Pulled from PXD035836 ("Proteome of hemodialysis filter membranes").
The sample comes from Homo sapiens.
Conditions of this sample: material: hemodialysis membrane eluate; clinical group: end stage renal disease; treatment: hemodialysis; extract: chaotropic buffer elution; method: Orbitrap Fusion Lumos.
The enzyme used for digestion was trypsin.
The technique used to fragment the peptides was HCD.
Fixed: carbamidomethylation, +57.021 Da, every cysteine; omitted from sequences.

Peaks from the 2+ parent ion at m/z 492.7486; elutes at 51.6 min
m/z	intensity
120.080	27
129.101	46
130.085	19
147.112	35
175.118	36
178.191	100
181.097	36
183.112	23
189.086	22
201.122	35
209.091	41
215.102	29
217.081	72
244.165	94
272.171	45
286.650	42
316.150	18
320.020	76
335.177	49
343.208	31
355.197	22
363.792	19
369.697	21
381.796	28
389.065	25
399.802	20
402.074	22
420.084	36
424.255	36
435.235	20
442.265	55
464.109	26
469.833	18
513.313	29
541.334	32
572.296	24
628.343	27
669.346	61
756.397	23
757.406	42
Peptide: VDTPHYPR
Posterior probability: 0.99
Close rivals: n/a
Modified residues: none
Theoretical neutral mass: 983.4825 Da
Share of listed intensity explained: 22%
Cleavages seen: 6 of 7
Precursor neutral mass: 983.483 Da
Annotated peaks:
120.080	27	?
129.101	46	?
130.085	19	?
147.112	35	?
175.118	36	y1
178.191	100	?
181.097	36	?
183.112	23	?
189.086	22	?
201.122	35	?
209.091	41	?
215.102	29	b2
217.081	72	?
244.165	94	?
272.171	45	y2
286.650	42	y4(2+)
316.150	18	b3
320.020	76	?
335.177	49	y5(2+)
343.208	31	?
355.197	22	?
363.792	19	?
369.697	21	?
381.796	28	?
389.065	25	?
399.802	20	?
402.074	22	?
420.084	36	?
424.255	36	?
435.235	20	y3
442.265	55	?
464.109	26	?
469.833	18	?
513.313	29	?
541.334	32	?
572.296	24	y4
628.343	27	?
669.346	61	y5
756.397	23	?
757.406	42	?